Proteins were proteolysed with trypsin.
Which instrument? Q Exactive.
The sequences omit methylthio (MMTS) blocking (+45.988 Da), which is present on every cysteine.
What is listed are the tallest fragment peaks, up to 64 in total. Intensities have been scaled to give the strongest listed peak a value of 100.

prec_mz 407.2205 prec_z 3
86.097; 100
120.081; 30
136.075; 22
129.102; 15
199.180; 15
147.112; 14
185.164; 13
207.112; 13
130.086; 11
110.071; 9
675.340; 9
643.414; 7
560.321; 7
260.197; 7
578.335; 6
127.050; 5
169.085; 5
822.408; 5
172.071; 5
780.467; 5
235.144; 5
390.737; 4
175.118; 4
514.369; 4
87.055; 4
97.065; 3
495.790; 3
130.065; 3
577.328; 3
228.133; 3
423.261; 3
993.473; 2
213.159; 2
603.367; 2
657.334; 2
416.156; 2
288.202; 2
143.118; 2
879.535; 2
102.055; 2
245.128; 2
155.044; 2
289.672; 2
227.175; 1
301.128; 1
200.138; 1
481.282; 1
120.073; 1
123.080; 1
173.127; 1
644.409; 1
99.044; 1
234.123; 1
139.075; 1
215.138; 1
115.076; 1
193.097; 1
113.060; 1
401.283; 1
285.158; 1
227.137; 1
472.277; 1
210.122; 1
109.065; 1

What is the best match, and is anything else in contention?
ILGNFN[Deamidated]HYLK - 98%

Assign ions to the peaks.
Imm-L/I = 86.097 | Imm-N = 87.055 | Imm-H = 110.071 | Imm-F = 120.081 | y1-H2O = 129.102 | y1-NH3 = 130.086 | Imm-Y = 136.075 | y1 = 147.112 | int GN = 172.071 | a2 = 199.180 | b2 = 227.175 | y2 = 260.197 | int LGN = 285.158 | int HY = 301.128 | int N[Deamidated]HY = 416.156 | y3 = 423.261 | y4 = 560.321 | y5 = 675.340 | y6 = 822.408 | y8 = 993.473

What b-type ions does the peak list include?
b2.

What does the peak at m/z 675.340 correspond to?
The ion y5 accounts for m/z 675.340: the last 5 residues (NHYLK), charge 1+.

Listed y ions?
y1, y2, y3, y4, y5, y6 and y8.

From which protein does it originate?
Glutamate synthase [NADH] (GLT1, Q12680), residues 1531 to 1540.